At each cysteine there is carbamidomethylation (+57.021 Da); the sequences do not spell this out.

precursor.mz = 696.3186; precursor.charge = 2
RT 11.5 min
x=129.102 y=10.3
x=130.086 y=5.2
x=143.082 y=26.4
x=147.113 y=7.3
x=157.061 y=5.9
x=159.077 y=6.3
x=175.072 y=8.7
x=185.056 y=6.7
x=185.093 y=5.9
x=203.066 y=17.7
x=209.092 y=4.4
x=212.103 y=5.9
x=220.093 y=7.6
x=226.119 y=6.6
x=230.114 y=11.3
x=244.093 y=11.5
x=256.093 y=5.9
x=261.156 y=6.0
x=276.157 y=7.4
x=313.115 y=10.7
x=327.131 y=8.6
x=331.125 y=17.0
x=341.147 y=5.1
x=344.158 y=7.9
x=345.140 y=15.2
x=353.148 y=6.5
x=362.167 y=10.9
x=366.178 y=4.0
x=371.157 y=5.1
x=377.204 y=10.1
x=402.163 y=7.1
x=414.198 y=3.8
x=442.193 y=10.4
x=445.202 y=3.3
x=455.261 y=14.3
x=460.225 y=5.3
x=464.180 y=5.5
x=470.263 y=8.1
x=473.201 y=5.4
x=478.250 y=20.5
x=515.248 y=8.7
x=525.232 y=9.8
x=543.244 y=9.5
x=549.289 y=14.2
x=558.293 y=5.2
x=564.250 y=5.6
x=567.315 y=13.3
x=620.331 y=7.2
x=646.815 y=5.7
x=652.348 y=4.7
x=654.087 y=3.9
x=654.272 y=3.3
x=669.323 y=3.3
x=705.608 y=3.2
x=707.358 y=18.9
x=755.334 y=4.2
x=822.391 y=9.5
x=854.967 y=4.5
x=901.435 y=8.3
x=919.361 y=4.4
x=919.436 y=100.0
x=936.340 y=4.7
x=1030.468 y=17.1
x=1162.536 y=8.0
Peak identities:
147.113  y1+ +K
276.157  y2+ +E
377.204  y3+ +T
478.250  y4+ +T
549.289  y5+ +A
620.331  y6+ +A
707.358  y7+ +S
822.391  y8+ +D
919.436  y9+ +P
460.225  y9++
1162.536  y11+ +DQ
143.082  b2+ +AA
230.114  b3+ +S
345.140  b4+ +D
473.201  b5+ +Q
129.102  y1-H2O+
130.086  y1-NH3+
901.435  y9-H2O+
1030.468  y10-NH3+
515.248  y10-H2O++
212.103  b3-H2O+
327.131  b4-H2O+
445.202  a5+
159.077  internal AS
175.072  internal SD-CO
185.056  internal SD-H2O
203.066  internal SD
226.119  internal QP
244.093  internal DQ
313.115  internal SDQ-H2O
331.125  internal SDQ
341.147  internal DQP
371.157  internal PDSA
402.163  internal ASDQ
442.193  internal PDSAA
543.244  internal PDSAAT
Ranking:
1) AASDQPDSAATTEK	almost certain
Elemental formula: C55H90N16O26
Explained intensity: 73%
Protein: Partner of Y14 and mago (PYM1, Q9BRP8)
Taxon: Homo sapiens
Precursor neutral mass: 1390.623 Da

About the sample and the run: Sample: Homo sapiens. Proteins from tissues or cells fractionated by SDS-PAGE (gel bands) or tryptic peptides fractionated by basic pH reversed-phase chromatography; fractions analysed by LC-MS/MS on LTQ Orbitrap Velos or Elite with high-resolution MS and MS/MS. Conditions of this sample: clinical group: histologically normal; time: adult; material: monocytes; extract: basic reversed-phase peptide fractionation; method: basic reversed-phase fractionation, LTQ Orbitrap Elite; fraction: 17. The experiment used HCD for fragmentation.